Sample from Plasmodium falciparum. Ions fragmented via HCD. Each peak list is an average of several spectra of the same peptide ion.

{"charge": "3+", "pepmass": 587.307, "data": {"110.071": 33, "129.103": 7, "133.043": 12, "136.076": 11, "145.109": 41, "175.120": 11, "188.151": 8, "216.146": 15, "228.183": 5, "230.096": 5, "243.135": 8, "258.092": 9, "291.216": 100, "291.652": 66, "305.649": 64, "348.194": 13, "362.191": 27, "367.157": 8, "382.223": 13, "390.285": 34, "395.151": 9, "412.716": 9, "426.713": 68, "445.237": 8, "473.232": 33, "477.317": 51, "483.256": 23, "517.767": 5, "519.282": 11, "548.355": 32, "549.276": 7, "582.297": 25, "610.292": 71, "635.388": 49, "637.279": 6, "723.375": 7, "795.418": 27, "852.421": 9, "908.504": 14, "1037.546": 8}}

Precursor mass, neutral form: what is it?
1758.899 Da, found by subtracting 1.00728 from the m/z and multiplying the difference by 3.

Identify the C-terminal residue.
The residue is lysine (K).

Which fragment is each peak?
291.22 [y1 +K(itraq4)]; 390.29 [y2 +V]; 477.32 [y3 +S]; 548.36 [y4 +A]; 635.39 [y5 +S]; 795.42 [y6 +C(cam)]; 908.50 [y7 +L]; 1037.55 [y8 +E]; 519.28 [y8 2+]; 216.15 [b1 +(itraq4)-A]; 473.23 [b3 +PC(cam)]; 610.29 [b4 +H]; 305.65 [b4 2+]; 723.38 [b5 +I]; 362.19 [b5 2+]; 852.42 [b6 +E]; 426.71 [b6 2+]; 483.26 [b7 2+ +L]; 188.15 [a1]; 445.24 [a3]; 582.30 [a4]; 230.10 [internal PC(cam)-CO]; 243.14 [internal IE]; 258.09 [internal PC(cam)]; 395.15 [internal PC(cam)H]; 637.28 [internal PC(cam)HIE]; 110.07 [immonium H]; 133.04 [immonium C(cam)]; 145.11 [tag ion]

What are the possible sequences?
1. (itraq4)-APC(cam)HIELC(cam)SASVK(itraq4) [99%]

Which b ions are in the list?
b1, b3, b4, b5, b6 and b7.

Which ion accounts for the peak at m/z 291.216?
m/z 291.216 = y1; the last residue (K), charge 1+.

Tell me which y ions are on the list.
y1, y2, y3, y4, y5, y6, y7 and y8.